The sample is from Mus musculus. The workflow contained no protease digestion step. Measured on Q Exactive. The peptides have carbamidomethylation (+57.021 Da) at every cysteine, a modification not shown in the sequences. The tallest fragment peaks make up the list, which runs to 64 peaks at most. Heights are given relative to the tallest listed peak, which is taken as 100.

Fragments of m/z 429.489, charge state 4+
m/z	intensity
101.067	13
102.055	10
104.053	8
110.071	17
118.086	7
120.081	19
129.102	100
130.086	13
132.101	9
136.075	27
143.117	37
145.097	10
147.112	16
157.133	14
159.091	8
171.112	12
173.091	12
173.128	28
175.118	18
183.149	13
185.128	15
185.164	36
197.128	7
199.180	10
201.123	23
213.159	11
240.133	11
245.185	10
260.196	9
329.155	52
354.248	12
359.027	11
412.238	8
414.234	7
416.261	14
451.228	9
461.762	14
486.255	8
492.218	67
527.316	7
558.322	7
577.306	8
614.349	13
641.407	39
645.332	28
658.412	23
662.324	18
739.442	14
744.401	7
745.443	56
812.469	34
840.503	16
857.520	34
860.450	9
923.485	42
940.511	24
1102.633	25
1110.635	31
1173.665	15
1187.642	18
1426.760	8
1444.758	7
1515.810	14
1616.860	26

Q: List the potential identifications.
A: RGDYIGLQGNPKLQR
ID confidence: very strong, 99%
Also possible: none

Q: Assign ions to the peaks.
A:
175.118 y1 +R
416.261 y3 +LQ
641.407 y5 +PK
812.469 y7 +GN
1110.635 y10 +GLQ
329.155 b3 +RGD
492.218 b4 +Y
662.324 b6 +IG
136.075 Imm-Y

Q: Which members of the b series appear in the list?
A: b3, b4 and b6.

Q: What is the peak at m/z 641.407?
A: m/z 641.407 is due to y5, that is, the last 5 residues (PKLQR), charge 1+.